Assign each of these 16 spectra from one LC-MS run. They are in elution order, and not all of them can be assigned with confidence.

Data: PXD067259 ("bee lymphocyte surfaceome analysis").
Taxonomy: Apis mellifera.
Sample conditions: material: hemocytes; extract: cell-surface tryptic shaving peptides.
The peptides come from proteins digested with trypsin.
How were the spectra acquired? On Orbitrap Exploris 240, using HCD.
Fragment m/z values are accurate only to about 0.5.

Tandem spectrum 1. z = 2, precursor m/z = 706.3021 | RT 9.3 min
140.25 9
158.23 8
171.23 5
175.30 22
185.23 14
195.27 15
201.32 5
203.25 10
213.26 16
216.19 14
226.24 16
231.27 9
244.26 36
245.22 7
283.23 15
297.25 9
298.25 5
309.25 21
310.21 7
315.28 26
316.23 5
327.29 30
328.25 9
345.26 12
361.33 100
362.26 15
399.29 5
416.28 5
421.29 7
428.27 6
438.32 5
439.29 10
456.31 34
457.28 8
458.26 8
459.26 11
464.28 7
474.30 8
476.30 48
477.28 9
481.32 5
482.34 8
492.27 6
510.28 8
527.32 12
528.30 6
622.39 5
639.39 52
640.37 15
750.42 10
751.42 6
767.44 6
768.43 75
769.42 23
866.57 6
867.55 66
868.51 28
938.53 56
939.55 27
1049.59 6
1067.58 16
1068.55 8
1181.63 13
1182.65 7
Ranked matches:
#1 ETNEAVEYN(deam)GER | 0.95
Elemental formula: C57H86N16O26
Bonds covered: 9 of 11
Explained peaks: y1-NH3 = 158.23; y1 = 175.30; a2 = 203.25; b2-H2O = 213.26; b2 = 231.27; b3-H2O = 327.29; b3 = 345.26; y3 = 361.33; y3 iso1 = 362.26; b4-H2O = 456.31; y4-NH3 = 459.26; b4 = 474.30; y4 = 476.30; y4 iso1 = 477.28; b5-H2O = 527.32; y5-NH3 = 622.39; y5 = 639.39; y5 iso1 = 640.37; y6-H2O = 750.42; y6 = 768.43; y6 iso1 = 769.42; y7 = 867.55; y7 iso1 = 868.51; y8 = 938.53; y8 iso1 = 939.55; y9-H2O = 1049.59; y9 = 1067.58; y9 iso1 = 1068.55; y10 = 1181.63; y10 iso1 = 1182.65

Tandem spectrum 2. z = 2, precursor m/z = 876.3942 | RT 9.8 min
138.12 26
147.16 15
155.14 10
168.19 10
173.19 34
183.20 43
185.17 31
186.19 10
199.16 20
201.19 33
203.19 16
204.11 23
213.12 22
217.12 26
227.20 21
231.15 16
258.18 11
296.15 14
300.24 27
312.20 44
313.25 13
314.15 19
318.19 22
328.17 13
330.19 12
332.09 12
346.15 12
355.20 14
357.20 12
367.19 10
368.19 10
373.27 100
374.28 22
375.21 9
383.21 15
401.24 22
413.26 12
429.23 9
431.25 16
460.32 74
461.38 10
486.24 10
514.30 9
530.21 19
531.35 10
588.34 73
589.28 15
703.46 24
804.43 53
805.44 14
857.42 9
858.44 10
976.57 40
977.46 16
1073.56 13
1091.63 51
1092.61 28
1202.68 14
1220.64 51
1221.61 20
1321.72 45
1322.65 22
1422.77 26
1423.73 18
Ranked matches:
#1 LSETTEDTATDGASPEK | 0.99
Elemental formula: C70H114N18O34
Bonds covered: 13 of 16
Specificity: one end was not made by the enzyme
Explained peaks: y1 = 147.16; a2 = 173.19; b2-H2O = 183.20; b2 = 201.19; b3-H2O = 312.20; b3 = 330.19; y3-H2O = 355.20; y3 = 373.27; y3 iso1 = 374.28; b4-H2O = 413.26; b4 = 431.25; y4 = 460.32; y4 iso1 = 461.38; b5-H2O or y5-NH3 = 514.30; y5 = 531.35; y6 = 588.34; y6 iso1 = 589.28; y7 = 703.46; y8 = 804.43; y8 iso1 = 805.44; y9-NH3 = 858.44; y10 = 976.57; y10 iso1 = 977.46; y11-H2O = 1073.56; y11 = 1091.63; y11 iso1 = 1092.61; y12 = 1220.64; y13 = 1321.72; y13 iso1 = 1322.65; y14 = 1422.77; y14 iso1 = 1423.73

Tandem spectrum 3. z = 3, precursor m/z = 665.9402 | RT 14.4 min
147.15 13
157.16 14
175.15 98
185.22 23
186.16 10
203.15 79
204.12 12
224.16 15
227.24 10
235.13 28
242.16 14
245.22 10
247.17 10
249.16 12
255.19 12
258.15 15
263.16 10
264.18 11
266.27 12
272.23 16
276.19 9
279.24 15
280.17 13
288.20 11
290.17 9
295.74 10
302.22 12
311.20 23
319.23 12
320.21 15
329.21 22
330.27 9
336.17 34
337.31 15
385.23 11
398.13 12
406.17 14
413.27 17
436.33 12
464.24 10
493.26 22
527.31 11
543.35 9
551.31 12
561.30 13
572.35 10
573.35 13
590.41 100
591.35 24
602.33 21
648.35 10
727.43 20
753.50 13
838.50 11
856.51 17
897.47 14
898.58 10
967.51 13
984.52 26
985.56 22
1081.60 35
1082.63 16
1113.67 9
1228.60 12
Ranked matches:
#1 AMVYGDMDEQEAENHEK | 0.99
Elemental formula: C81H122N22O33S2
Bonds covered: 11 of 16
Specificity: one end was not made by the enzyme
Explained peaks: y1 = 147.15; a2 = 175.15; b2 = 203.15; y4 2+ = 264.18; y2 = 276.19; b3 = 302.22; y3 = 413.27; y4 = 527.31; y6 = 727.43; y7 = 856.51; y15 2+ = 897.47; y8-NH3 = 967.51; y8 = 984.52; y9 = 1113.67; y10 = 1228.60

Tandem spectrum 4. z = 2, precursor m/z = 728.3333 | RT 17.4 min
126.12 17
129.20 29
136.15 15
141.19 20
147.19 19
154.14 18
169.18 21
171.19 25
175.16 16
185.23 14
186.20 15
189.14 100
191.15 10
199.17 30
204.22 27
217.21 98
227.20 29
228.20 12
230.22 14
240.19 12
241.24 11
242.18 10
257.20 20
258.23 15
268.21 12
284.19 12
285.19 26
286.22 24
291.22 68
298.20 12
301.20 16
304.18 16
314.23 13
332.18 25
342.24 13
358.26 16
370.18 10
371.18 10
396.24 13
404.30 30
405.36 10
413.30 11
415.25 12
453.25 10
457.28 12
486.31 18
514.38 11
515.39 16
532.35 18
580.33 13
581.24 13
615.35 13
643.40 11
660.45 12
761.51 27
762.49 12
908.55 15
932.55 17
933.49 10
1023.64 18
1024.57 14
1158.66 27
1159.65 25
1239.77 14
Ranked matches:
#1 SESEDFTQQISGK | 0.99
Elemental formula: C60H94N16O26
Bonds covered: 11 of 12
Specificity: one end was not made by the enzyme
Explained peaks: y1-H2O = 129.20; y1 = 147.19; y2-H2O = 186.20; a2 = 189.14; b2-H2O = 199.17; y2 = 204.22; b2 = 217.21; y3 = 291.22; b3 = 304.18; y4 = 404.30; y4 iso1 = 405.36; b4-H2O = 415.25; y5-H2O = 514.38; y5-NH3 = 515.39; y5 = 532.35; y6-NH3 = 643.40; y6 = 660.45; y7 = 761.51; y7 iso1 = 762.49; y8 = 908.55; y9 = 1023.64; y9 iso1 = 1024.57; y11 = 1239.77

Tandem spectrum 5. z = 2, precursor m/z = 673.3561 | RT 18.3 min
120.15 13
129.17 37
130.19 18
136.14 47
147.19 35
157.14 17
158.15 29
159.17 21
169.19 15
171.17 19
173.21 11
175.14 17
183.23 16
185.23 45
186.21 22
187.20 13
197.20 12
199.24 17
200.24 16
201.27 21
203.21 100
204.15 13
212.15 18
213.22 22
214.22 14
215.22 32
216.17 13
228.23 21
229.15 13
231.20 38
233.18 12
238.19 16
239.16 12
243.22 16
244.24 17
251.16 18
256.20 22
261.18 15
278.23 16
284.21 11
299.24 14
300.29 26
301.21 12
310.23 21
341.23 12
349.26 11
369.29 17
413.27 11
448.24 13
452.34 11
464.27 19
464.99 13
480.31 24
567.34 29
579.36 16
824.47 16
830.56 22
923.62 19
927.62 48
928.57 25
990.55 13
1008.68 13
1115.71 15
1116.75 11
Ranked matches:
#1 MVSTPPDAVVTTK | 0.99
Elemental formula: C58H100N14O20S
Bonds covered: 6 of 12
Explained peaks: y1-H2O = 129.17; y1 = 147.19; a2 = 203.21; b2-H2O = 213.22; b2 = 231.20; b3-H2O = 300.29; y3 = 349.26; y4 = 448.24; y8 = 830.56; y9 = 927.62; y9 iso1 = 928.57; y11 = 1115.71; y11 iso1 = 1116.75

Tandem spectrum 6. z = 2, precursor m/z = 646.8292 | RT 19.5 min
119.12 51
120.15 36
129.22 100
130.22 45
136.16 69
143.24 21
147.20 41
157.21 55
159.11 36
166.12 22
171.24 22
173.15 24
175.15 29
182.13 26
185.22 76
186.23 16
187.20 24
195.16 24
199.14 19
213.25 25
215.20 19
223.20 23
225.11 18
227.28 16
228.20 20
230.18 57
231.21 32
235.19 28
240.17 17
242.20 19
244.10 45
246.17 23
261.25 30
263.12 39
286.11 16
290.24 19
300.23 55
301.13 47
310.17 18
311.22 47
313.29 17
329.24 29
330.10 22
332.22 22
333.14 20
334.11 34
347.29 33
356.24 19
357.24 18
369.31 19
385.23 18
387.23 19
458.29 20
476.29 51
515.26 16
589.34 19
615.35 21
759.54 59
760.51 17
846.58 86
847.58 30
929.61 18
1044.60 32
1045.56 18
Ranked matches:
#1 LADM(ox)SIGIETAR | 0.99
Elemental formula: C53H93N15O20S
Bonds covered: 9 of 11
Specificity: one end was not made by the enzyme
Explained peaks: a2 or y1-H2O = 157.21; y1 = 175.15; b2 = 185.22; y2-H2O = 228.20; y2 = 246.17; b3 = 300.23; y3-H2O = 329.24; y3 = 347.29; y4-H2O = 458.29; y4 = 476.29; y5 = 589.34; y7 = 759.54; y7 iso1 = 760.51; y8 = 846.58; y8 iso1 = 847.58

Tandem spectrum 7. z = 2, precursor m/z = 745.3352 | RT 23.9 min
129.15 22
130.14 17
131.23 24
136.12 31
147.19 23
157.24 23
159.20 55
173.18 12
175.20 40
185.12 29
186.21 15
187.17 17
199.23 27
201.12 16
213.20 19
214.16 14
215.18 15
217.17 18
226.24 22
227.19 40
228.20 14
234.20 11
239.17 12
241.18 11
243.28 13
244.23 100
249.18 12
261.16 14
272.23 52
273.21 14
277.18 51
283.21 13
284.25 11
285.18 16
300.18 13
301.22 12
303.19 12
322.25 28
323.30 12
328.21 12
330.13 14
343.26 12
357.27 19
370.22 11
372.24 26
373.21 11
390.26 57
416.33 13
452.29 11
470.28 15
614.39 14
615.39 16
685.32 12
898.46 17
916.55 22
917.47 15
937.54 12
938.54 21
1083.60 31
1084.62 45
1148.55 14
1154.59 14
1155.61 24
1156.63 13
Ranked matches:
#1 SALAGEEM(ox)AYEFR | 0.99
Elemental formula: C64H96N16O23S
Bonds covered: 7 of 12
Specificity: one end was not made by the enzyme
Explained peaks: a2 = 131.23; imm. Y = 136.12; y1-H2O = 157.24; b2 = 159.20; y1 = 175.20; a3 = 244.23; b3 = 272.23; y2 = 322.25; b4 = 343.26; a5 = 372.24; y4 = 614.39; y5 = 685.32

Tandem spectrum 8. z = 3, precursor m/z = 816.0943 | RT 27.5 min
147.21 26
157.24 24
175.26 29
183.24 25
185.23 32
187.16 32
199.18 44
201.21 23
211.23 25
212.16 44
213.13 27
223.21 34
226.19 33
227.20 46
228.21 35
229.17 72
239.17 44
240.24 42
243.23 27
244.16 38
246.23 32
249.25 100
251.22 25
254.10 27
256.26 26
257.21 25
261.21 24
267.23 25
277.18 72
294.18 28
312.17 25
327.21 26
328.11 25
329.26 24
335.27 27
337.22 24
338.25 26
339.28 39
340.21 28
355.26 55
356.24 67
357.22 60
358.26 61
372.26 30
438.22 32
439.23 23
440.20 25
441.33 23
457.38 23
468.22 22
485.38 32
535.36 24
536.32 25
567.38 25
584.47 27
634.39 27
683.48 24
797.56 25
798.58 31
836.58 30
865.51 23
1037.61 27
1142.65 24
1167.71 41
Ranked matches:
#1 KQDIVVNTDEHPRPQTTLQNL | 0.99
Elemental formula: C104H172N32O36
Bonds covered: 7 of 20
Specificity: one end was not made by the enzyme
Explained peaks: a2 = 229.17; b2-H2O = 239.17; b4 2+ = 243.23; y2 = 246.23; y3-H2O = 356.24; b3 = 372.26; a4 = 457.38; b4-NH3 = 468.22; b4 = 485.38; b5-NH3 = 567.38; b5 or y10 2+ = 584.47; b6 = 683.48; b7 = 797.56; b10 = 1142.65; y10 = 1167.71

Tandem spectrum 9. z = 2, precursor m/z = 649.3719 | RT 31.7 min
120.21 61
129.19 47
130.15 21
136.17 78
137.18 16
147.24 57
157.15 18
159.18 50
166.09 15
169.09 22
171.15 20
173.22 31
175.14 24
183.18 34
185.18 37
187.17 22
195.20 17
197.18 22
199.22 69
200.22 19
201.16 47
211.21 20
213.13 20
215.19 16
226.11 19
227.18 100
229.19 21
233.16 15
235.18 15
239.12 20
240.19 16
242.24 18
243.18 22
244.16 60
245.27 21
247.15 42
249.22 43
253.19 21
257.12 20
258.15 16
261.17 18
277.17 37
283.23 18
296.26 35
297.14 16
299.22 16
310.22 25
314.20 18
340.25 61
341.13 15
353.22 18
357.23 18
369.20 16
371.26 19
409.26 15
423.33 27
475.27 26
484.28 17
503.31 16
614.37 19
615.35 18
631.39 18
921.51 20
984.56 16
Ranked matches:
#1 LSLLQQEELPK | 0.99
Elemental formula: C58H100N14O19
Bonds covered: 5 of 10
Specificity: one end was not made by the enzyme
Explained peaks: y1-H2O = 129.19; y1 = 147.24; a2 = 173.22; b2-H2O = 183.18; b2 = 201.16; y2-H2O = 226.11; y2 = 244.16; b3-H2O = 296.26; b3 = 314.20; y3 = 357.23; b4-H2O = 409.26; y8 = 984.56

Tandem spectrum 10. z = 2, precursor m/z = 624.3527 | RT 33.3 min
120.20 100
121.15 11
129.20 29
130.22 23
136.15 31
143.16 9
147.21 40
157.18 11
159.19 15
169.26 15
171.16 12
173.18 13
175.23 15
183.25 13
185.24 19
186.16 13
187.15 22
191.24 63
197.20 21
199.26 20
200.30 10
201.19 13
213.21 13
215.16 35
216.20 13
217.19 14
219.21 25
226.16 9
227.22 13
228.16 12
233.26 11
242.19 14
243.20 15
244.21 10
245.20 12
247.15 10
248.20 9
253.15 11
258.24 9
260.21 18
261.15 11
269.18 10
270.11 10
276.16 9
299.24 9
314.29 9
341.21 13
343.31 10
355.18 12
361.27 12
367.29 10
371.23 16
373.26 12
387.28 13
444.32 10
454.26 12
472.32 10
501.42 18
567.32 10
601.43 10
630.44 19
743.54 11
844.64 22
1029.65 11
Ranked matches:
#1 AFGQTIEGAIIK | 0.99
Elemental formula: C57H94N14O17
Bonds covered: 10 of 11
Specificity: one end was not made by the enzyme
Explained peaks: imm. F = 120.20; y1-H2O = 129.20; y1 = 147.21; a2 = 191.24; b2-H2O = 201.19; b2 = 219.21; y2-NH3 = 243.20; b3-H2O = 258.24; y2 = 260.21; b3 = 276.16; y3 = 373.26; b4-NH3 = 387.28; y4 = 444.32; y5 = 501.42; y6 = 630.44; y7 = 743.54; y8 = 844.64; y10 = 1029.65

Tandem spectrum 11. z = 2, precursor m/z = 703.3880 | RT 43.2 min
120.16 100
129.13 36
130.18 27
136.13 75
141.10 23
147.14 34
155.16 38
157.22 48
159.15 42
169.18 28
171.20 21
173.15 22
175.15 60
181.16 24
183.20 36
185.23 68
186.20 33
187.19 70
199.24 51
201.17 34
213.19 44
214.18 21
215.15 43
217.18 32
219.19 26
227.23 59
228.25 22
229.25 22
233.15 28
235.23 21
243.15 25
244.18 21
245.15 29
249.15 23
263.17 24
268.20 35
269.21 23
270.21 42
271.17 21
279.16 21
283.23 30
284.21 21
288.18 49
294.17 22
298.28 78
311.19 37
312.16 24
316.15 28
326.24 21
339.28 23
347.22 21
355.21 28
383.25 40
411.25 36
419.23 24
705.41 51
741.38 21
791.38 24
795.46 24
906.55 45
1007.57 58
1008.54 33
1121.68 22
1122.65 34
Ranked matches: unidentified

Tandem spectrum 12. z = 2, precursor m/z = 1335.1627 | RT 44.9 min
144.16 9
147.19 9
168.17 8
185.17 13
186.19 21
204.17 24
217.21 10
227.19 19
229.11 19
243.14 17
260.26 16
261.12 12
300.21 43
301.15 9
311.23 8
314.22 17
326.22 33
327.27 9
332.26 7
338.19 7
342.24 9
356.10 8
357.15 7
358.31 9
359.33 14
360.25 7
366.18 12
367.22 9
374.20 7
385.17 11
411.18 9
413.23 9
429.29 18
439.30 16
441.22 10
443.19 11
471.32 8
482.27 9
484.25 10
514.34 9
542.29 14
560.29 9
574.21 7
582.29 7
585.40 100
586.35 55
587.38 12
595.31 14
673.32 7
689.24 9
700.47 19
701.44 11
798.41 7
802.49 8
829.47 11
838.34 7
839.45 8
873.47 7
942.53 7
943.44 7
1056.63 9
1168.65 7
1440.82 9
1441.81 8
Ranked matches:
#1 LDALEMEAQNIQQQNLEDPEVIK as its M+1 isotope | 0.98
Elemental formula: C113H186N30O42S
Bonds covered: 16 of 22
Explained peaks: y1 = 147.19; b2 = 229.11; y2-NH3 = 243.14; y2 = 260.26; b3 = 300.21; y3-NH3 = 342.24; y3 = 359.33; b4 = 413.23; y4-NH3 = 471.32; a5 = 514.34; b5 = 542.29; y5 = 585.40; b6 = 673.32; y6 = 700.47; y6 iso1 = 701.44; b7 = 802.49; y7 = 829.47; b8 = 873.47; y8 = 942.53; y9 = 1056.63; y12 = 1440.82; y12 iso1 = 1441.81

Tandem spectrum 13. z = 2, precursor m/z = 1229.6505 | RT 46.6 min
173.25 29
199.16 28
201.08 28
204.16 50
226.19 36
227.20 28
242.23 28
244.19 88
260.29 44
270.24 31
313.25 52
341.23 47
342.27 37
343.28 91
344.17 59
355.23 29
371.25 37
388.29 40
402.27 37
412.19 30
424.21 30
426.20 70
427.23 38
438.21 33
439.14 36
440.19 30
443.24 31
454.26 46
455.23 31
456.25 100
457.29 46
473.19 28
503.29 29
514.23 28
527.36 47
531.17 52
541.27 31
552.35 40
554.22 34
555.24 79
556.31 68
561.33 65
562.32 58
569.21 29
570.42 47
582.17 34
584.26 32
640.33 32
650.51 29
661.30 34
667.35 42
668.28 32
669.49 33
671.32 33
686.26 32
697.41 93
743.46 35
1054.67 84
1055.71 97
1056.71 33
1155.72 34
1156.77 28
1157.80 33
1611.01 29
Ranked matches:
#1 SAENESLVQTEITPITNQIQLK as its M+2 isotope | 0.90
Elemental formula: C105H178N28O39
Bonds covered: 7 of 21
Explained peaks: y2-H2O = 242.23; y2 = 260.29; y3 = 388.29; b4 = 402.27; a5 = 503.29; b5-NH3 = 514.23; b5 = 531.17; y6 = 743.46; y9 = 1054.67; y10 = 1155.72; y10 iso1 = 1156.77

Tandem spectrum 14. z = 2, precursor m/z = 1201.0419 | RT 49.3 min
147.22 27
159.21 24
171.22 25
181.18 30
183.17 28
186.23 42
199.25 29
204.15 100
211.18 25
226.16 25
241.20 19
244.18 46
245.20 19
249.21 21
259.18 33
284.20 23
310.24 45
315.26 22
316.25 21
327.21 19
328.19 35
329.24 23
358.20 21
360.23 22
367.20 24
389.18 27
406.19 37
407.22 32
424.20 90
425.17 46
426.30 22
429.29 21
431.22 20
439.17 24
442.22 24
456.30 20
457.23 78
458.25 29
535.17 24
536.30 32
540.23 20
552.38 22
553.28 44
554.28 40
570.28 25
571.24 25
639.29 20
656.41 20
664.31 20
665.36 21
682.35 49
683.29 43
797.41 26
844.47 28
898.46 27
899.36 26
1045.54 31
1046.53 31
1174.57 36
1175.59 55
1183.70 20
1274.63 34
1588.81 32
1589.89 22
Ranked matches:
#1 ENPTEELSNLVEFTDEEGYGK as its M+1 isotope | 0.98
Elemental formula: C103H154N24O42
Bonds covered: 12 of 20
Explained peaks: y1 = 147.22; y2-H2O = 186.23; y2 = 204.15; b2-H2O = 226.16; b2 = 244.18; y3 = 367.20; y4-H2O = 406.19; y4 or b4-H2O = 424.20; b4 = 442.22; y5-NH3 = 536.30; y5 = 553.28; b5 = 571.24; y6-H2O = 664.31; y6-NH3 = 665.36; y6 = 682.35; y7 = 797.41; y8 = 898.46; y9 = 1045.54; y10 = 1174.57

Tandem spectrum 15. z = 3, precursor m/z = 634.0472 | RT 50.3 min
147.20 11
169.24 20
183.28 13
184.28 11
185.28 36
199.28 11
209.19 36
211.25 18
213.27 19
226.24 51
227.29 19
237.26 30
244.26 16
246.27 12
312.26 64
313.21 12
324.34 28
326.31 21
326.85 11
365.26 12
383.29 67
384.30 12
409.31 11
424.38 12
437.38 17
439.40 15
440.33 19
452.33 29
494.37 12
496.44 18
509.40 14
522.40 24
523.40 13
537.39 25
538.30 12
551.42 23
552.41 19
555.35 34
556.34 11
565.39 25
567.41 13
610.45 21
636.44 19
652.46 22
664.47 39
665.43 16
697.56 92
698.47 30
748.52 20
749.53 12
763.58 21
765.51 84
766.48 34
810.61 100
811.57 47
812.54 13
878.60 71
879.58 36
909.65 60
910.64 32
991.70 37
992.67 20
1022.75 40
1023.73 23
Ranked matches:
#1 DKPVDPLLLVLSNIHVK | 0.99
Elemental formula: C88H150N22O24
Bonds covered: 14 of 16
Specificity: one end was not made by the enzyme
Explained peaks: y1 = 147.20; b2-H2O = 226.24; b2 = 244.26; y2 = 246.27; b6 2+ = 326.85; y3 = 383.29; y3 iso1 = 384.30; b4 = 440.33; y4 = 496.44; b5 = 555.35; b5 iso1 = 556.34; y5 = 610.45; b6 = 652.46; y6 = 697.56; y6 iso1 = 698.47; b7-NH3 = 748.52; b7-NH3 iso1 = 749.53; b7 = 765.51; b7 iso1 = 766.48; y7 = 810.61; y7 iso1 = 811.57; b8 = 878.60; b8 iso1 = 879.58; y8 = 909.65; y8 iso1 = 910.64; b9 = 991.70; b9 iso1 = 992.67; y9 = 1022.75; y9 iso1 = 1023.73

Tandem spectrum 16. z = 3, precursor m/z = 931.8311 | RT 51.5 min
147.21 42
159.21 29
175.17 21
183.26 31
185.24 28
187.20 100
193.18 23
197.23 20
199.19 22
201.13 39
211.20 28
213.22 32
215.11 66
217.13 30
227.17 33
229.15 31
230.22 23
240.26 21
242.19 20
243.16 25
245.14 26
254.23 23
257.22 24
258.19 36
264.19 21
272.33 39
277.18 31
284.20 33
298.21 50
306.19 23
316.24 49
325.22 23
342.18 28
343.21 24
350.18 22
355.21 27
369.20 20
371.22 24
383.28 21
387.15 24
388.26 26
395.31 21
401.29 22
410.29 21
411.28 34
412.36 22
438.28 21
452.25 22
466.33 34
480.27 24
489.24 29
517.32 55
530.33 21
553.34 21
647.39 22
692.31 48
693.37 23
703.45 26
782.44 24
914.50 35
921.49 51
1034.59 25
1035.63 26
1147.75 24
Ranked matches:
#1 TITITGNPDAVSLAQYLISMSVELQK as its M+1 isotope | 0.90
Elemental formula: C123H206N30O41S
Bonds covered: 10 of 25
Explained peaks: y1 = 147.21; a2 = 187.20; b2-H2O = 197.23; b2 = 215.11; y2-H2O = 257.22; y2-NH3 = 258.19; b3-H2O = 298.21; b3 = 316.24; y3-NH3 = 371.22; y3 = 388.26; a4 = 401.29; b4-H2O = 411.28; y4 = 517.32; b5 = 530.33; y6 = 703.45; y8 = 921.49; y9 = 1034.59; y10 = 1147.75